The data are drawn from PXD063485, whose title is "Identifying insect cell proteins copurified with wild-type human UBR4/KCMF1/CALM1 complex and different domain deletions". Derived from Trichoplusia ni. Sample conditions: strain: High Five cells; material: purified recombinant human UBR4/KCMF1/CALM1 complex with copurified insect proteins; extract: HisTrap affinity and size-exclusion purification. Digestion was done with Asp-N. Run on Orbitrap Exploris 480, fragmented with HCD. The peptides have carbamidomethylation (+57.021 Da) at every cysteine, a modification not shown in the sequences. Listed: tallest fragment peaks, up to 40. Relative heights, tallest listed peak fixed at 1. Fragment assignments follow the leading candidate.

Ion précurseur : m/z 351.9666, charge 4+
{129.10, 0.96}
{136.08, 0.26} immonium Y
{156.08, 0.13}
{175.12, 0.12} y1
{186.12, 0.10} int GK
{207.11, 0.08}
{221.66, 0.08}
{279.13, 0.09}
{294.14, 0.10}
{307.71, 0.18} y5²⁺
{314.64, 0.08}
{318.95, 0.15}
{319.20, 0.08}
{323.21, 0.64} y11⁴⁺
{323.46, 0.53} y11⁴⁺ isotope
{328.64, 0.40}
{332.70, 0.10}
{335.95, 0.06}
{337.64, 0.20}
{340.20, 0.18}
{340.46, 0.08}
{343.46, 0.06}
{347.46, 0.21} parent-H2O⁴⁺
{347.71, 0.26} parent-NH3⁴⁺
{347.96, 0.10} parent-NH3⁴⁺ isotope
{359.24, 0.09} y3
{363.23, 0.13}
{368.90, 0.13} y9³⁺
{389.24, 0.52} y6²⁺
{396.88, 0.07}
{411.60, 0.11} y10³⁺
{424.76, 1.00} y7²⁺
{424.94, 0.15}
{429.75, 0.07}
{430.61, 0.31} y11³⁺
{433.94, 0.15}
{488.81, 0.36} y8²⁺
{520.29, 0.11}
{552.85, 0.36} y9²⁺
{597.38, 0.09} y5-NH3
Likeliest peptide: DGKKKAYVRLAR, high
PTMs: none | Elemental formula: C62H109N21O16 | Precursor mass error: +0.8 ppm | Intensity explained: 60% | Bonds covered: 9 of 11 | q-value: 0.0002 | From protein: 60S ribosomal protein L23a (LOC113507000, A0A7E5WZK0) | Position in protein: 273-284 | Protein's organism: Trichoplusia ni